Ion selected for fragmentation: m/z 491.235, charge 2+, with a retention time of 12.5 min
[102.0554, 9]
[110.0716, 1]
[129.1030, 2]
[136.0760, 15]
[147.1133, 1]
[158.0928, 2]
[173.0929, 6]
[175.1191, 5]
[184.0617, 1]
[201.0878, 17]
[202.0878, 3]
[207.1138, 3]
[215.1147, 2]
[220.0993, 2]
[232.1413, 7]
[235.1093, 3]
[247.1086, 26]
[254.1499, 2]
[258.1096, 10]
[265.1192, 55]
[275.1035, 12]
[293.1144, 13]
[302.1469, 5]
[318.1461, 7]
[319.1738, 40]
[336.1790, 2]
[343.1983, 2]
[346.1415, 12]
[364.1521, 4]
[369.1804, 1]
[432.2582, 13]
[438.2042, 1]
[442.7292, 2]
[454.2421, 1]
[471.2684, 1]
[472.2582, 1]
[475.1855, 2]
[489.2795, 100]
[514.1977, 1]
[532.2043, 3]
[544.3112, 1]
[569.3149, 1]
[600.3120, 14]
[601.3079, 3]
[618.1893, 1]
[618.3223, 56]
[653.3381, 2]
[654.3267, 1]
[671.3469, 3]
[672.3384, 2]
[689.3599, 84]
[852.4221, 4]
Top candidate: EYAEGISGR
Confidence in the match: 0.90
Mods: none | Elemental formula: C41H64N12O16 | Monoisotopic mass: 980.4563 Da | Matched intensity: 89% | Cleavages seen: 8 of 8 | Observed mass: 980.455 Da
Labelled peaks: 102.0554 is a1 | 136.0760 is Y immonium | 158.0928 is y1-NH3 | 173.0929 is AE-CO internal | 175.1191 is y1 | 201.0878 is AE internal | 207.1138 is YA-CO internal | 215.1147 is y2-NH3 | 232.1413 is y2 | 235.1093 is YA internal | 258.1096 is AEG internal | 265.1192 is a2 | 275.1035 is b2-H2O | 293.1144 is b2 | 302.1469 is y3-NH3 | 319.1738 is y3 | 336.1790 is y7-H2O++ | 346.1415 is b3-H2O | 364.1521 is b3 | 432.2582 is y4 | 471.2684 is y5-H2O | 472.2582 is y5-NH3 | 475.1855 is b4-H2O | 489.2795 is y5 | 532.2043 is b5-H2O | 600.3120 is y6-H2O | 618.3223 is y6 | 671.3469 is y7-H2O | 672.3384 is y7-NH3 | 689.3599 is y7 | 852.4221 is y8

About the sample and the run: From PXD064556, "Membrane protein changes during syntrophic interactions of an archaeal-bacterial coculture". Species in the dataset: Nitratidesulfovibrio vulgaris str. Hildenborough and Methanococcus maripaludis S2. Recorded for this sample: material: whole cells; medium: CCMA medium, anaerobic, 37 °C; time: stationary phase. Proteolysis was carried out with trypsin. Acquisition: HCD on Orbitrap Exploris 480.